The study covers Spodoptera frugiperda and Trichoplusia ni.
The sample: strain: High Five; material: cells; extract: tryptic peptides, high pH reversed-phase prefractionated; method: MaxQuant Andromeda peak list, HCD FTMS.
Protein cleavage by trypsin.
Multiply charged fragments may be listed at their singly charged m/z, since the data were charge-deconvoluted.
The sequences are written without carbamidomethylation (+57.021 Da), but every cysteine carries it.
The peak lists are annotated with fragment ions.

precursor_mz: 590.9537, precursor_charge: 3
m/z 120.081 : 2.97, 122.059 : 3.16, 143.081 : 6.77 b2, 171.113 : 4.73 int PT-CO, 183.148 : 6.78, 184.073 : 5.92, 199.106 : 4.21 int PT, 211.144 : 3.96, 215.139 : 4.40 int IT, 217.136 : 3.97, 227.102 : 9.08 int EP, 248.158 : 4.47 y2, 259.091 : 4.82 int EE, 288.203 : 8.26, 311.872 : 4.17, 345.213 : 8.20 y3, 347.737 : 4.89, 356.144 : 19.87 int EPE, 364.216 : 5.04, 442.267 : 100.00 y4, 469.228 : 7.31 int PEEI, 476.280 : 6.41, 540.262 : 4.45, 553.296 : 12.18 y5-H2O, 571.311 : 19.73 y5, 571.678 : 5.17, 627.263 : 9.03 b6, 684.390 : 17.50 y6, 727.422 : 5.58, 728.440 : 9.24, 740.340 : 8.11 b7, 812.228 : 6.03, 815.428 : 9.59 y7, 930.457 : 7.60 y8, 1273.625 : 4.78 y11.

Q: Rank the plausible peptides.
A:
- AAEPEEITDMLEPPTK (99%)

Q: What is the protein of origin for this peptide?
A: Condensin complex subunit 2 (LOC113498139, A0A7E5VZX5, Trichoplusia ni), residues 590 to 605.

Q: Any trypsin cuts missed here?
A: Missed sites: 0.

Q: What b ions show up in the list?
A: b2, b6 and b7.

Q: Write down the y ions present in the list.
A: y2, y3, y4, y5, y6, y7, y8 and y11.